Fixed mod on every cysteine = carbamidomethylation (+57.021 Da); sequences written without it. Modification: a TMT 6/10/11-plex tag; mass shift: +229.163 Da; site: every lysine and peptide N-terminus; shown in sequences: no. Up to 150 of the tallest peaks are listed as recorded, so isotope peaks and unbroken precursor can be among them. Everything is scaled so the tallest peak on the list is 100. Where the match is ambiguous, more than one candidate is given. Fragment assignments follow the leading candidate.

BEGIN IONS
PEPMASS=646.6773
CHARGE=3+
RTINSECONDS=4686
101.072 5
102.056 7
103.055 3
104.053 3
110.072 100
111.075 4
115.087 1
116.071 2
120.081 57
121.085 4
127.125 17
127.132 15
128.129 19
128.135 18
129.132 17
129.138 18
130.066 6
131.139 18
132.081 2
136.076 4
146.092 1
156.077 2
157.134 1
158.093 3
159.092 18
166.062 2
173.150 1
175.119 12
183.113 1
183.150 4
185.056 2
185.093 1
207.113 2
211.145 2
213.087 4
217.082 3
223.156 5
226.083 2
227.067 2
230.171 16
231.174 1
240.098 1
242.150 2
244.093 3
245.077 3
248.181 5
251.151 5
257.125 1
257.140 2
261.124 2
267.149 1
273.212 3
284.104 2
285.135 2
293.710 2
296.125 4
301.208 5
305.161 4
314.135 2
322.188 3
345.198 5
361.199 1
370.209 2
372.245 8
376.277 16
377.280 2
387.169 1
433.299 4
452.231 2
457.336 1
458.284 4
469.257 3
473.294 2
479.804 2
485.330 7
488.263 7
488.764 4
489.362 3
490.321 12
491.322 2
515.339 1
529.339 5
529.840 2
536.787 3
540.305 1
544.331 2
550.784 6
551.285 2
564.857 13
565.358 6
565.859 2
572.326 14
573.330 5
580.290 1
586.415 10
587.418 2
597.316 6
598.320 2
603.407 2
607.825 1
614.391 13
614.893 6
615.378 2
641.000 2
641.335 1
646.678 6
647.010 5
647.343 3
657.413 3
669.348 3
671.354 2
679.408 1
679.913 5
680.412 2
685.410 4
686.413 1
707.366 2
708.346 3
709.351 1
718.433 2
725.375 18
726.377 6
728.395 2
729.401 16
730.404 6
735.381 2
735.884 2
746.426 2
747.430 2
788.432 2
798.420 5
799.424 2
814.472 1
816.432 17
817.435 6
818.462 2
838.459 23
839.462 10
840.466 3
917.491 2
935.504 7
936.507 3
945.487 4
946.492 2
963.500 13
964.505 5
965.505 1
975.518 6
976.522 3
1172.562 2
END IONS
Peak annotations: [(101.07, "Imm-Q"), (102.06, "Imm-E"), (110.07, "Imm-H"), (111.08, "Imm-H isotope"), (120.08, "Imm-F"), (121.09, "Imm-F isotope"), (127.13, "reporter"), (127.13, "reporter"), (128.13, "reporter"), (128.14, "reporter"), (129.13, "reporter"), (129.14, "reporter"), (131.14, "reporter"), (158.09, "y1-NH3"), (175.12, "y1"), (217.08, "int(ED-CO)"), (223.16, "int(HL-CO)"), (227.07, "int(ED-H2O)"), (230.17, "intact tag"), (231.17, "intact tag isotope"), (242.15, "int(LQ)"), (245.08, "int(ED)"), (251.15, "int(HL)"), (257.13, "int(QQ)"), (257.14, "int(FH-CO)"), (273.21, "a1"), (285.14, "int(FH)"), (301.21, "b1"), (305.16, "y2-NH3"), (322.19, "y2"), (370.21, "int(LQQ)"), (372.25, "b2"), (452.23, "y3-NH3"), (457.34, "a3"), (469.26, "y3"), (485.33, "b3"), (488.26, "y7 2+"), (488.76, "y7 2+ isotope"), (550.78, "b8 2+"), (551.29, "b8 2+ isotope"), (580.29, "y4-NH3"), (597.32, "y4"), (598.32, "y4 isotope"), (641.00, "prec-NH3 3+"), (641.34, "prec-NH3 3+ isotope"), (646.68, "prec 3+"), (647.01, "prec 3+ isotope"), (647.34, "prec 3+ 2nd isotope"), (671.35, "b10 2+"), (708.35, "y5-NH3"), (709.35, "y5-NH3 isotope"), (725.38, "y5"), (726.38, "y5 isotope"), (729.40, "b5"), (730.40, "b5 isotope"), (735.38, "b11 2+"), (735.88, "b11 2+ isotope"), (788.43, "a6"), (798.42, "b6-H2O"), (799.42, "b6-H2O isotope"), (816.43, "b6"), (817.44, "b6 isotope"), (838.46, "y6"), (839.46, "y6 isotope"), (840.47, "y6 2nd isotope"), (935.50, "a7"), (936.51, "a7 isotope"), (945.49, "b7-H2O"), (946.49, "b7-H2O isotope"), (963.50, "b7"), (964.51, "b7 isotope"), (965.51, "b7 2nd isotope"), (975.52, "y7"), (976.52, "y7 isotope")]
Candidates:
1. AALEDSFHLQQFFR (firm, 99%)
Chemical formula: C87[13C]4H133N22[15N]O24 | Calculated mass: 1936.9998 Da | Explained intensity: 69% | Bonds covered: 12 of 13 | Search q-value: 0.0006 | Organism: Oreochromis niloticus | Measured neutral mass: 1937.010 Da | Residues whose order the peaks leave open: E4-D5

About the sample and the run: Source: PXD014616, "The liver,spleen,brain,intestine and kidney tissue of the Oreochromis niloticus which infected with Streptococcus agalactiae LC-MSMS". The sample material stems from Oreochromis niloticus niloticus. The sample: fraction: 5. Proteolysis was carried out with trypsin. The instrument in this experiment was Q Exactive; ions were fragmented by HCD.